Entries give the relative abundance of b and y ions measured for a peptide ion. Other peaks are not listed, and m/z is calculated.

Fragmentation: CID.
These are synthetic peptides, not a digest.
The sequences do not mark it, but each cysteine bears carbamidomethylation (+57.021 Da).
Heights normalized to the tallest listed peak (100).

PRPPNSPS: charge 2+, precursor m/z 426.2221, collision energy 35
203.103 ... 29 (y2)
254.161 ... 92 (b2)
281.658 ... 1 (b5(2+))
290.135 ... 8 (y3)
325.174 ... 3 (b6(2+))
351.214 ... 2 (b3)
373.701 ... 21 (b7(2+))
404.178 ... 3 (y4)
562.310 ... 14 (b5)
598.283 ... 100 (y6)
649.342 ... 36 (b6)
754.384 ... 1 (y7)

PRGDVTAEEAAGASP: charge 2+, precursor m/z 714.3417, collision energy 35
254.161 ... 3 (b2)
274.140 ... 27 (y3)
311.183 ... 1 (b3)
402.198 ... 4 (y5)
413.706 ... 3 (b8(2+))
426.210 ... 8 (b4)
473.235 ... 11 (y6)
478.228 ... 3 (b9(2+))
513.746 ... 11 (b10(2+))
525.278 ... 17 (b5)
549.265 ... 1 (b11(2+))
577.775 ... 46 (b12(2+))
602.278 ... 11 (y7)
626.326 ... 11 (b6)
656.810 ... 7 (b14(2+))
665.815 ... 1 (y14(2+))
697.363 ... 23 (b7)
731.321 ... 4 (y8)
802.358 ... 3 (y9)
826.405 ... 31 (b8)
903.405 ... 6 (y10)
955.448 ... 35 (b9)
1002.474 ... 1 (y11)
1026.485 ... 46 (b10)
1154.544 ... 100 (b12)
1225.581 ... 3 (b13)

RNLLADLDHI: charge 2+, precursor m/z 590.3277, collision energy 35
269.161 ... 13 (y2)
271.151 ... 1 (b2)
342.195 ... 4 (b6(2+))
384.188 ... 6 (y3)
455.256 ... 17 (y8(2+))
497.272 ... 22 (y4)
512.277 ... 3 (y9(2+))
524.780 ... 100 (b9(2+))
568.357 ... 12 (b5)
612.299 ... 4 (y5)
683.336 ... 51 (y6)
796.420 ... 12 (y7)
909.504 ... 1 (y8)
911.495 ... 68 (b8)
1023.547 ... 2 (y9)
1048.553 ... 3 (b9)

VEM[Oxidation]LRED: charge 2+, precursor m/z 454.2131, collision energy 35
134.045 ... 1 (y1)
229.118 ... 40 (b2)
263.087 ... 4 (y2)
323.173 ... 2 (b5(2+))
340.158 ... 9 (y5(2+))
376.154 ... 19 (b3)
387.694 ... 28 (b6(2+))
404.679 ... 12 (y6(2+))
419.188 ... 21 (y3)
489.238 ... 4 (b4)
532.273 ... 33 (y4)
645.339 ... 15 (b5)
679.308 ... 100 (y5)
774.381 ... 5 (b6)
808.351 ... 14 (y6)

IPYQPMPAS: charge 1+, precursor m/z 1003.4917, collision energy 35
374.207 ... 1 (b3)
405.180 ... 1 (y4)
502.266 ... 45 (b4)
599.319 ... 5 (b5)
630.292 ... 5 (y6)
730.359 ... 50 (b6)
793.355 ... 3 (y7)
827.412 ... 2 (b7)
890.408 ... 10 (y8)
898.449 ... 100 (b8)

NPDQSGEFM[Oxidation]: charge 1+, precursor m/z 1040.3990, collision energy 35
313.122 ... 5 (y2)
455.188 ... 5 (b4)
499.186 ... 2 (y4)
542.221 ... 9 (b5)
586.218 ... 24 (y5)
599.242 ... 4 (b6)
714.276 ... 43 (y6)
728.285 ... 69 (b7)
829.303 ... 20 (y7)
875.353 ... 94 (b8)
926.356 ... 100 (y8)

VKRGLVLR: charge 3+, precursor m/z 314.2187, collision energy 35
175.119 ... 3 (y1)
194.139 ... 1 (y3(2+))
228.171 ... 2 (b2)
277.692 ... 3 (b5(2+))
288.203 ... 13 (y2)
327.227 ... 3 (b6(2+))
357.243 ... 20 (y6(2+))
384.272 ... 1 (b3)
387.271 ... 10 (y3)
421.290 ... 100 (y7(2+))
554.377 ... 2 (b5)

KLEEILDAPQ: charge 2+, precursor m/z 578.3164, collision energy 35
242.186 ... 1 (b2)
244.129 ... 84 (y2)
315.166 ... 21 (y3)
371.229 ... 5 (b3)
430.193 ... 15 (y4)
456.755 ... 6 (b8(2+))
500.271 ... 8 (b4)
505.282 ... 8 (b9(2+))
543.277 ... 40 (y5)
613.356 ... 49 (b5)
656.361 ... 6 (y6)
726.440 ... 36 (b6)
785.404 ... 3 (y7)
841.467 ... 31 (b7)
912.504 ... 100 (b8)
914.447 ... 2 (y8)
1009.556 ... 4 (b9)
1027.531 ... 4 (y9)

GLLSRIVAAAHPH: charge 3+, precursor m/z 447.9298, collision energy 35
171.113 ... 7 (b2)
231.116 ... 2 (y4(2+))
253.130 ... 7 (y2)
266.635 ... 5 (y5(2+))
284.197 ... 2 (b3)
302.154 ... 9 (y6(2+))
320.711 ... 5 (b6(2+))
351.688 ... 4 (y7(2+))
370.245 ... 12 (b7(2+))
371.229 ... 2 (b4)
390.188 ... 3 (y3)
405.763 ... 5 (b8(2+))
461.226 ... 9 (y4)
486.280 ... 4 (y9(2+))
527.330 ... 5 (b5)
529.796 ... 58 (y10(2+))
532.263 ... 15 (y5)
545.330 ... 5 (b11(2+))
586.338 ... 100 (y11(2+))
603.300 ... 41 (y6)
640.414 ... 14 (b6)
642.880 ... 1 (y12(2+))
702.368 ... 4 (y7)
739.482 ... 6 (b7)
810.520 ... 2 (b8)

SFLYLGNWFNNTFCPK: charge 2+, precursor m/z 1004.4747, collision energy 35
348.192 ... 7 (b3)
404.196 ... 22 (y3)
511.255 ... 11 (b4)
551.265 ... 11 (y4)
607.277 ... 1 (y9(2+))
624.339 ... 15 (b5)
652.312 ... 15 (y5)
664.298 ... 2 (y10(2+))
681.361 ... 4 (b6)
692.809 ... 2 (y11(2+))
749.351 ... 10 (y12(2+))
766.355 ... 24 (y6)
795.404 ... 5 (b7)
830.882 ... 35 (y13(2+))
880.398 ... 42 (y7)
887.424 ... 20 (y14(2+))
960.959 ... 4 (y15(2+))
981.483 ... 30 (b8)
1027.467 ... 69 (y8)
1128.551 ... 9 (b9)
1213.546 ... 37 (y9)
1242.594 ... 8 (b10)
1327.589 ... 28 (y10)
1356.637 ... 8 (b11)
1384.610 ... 100 (y11)
1457.685 ... 7 (b12)
1497.694 ... 38 (y12)
1604.753 ... 14 (b13)
1660.758 ... 6 (y13)
1764.784 ... 27 (b14)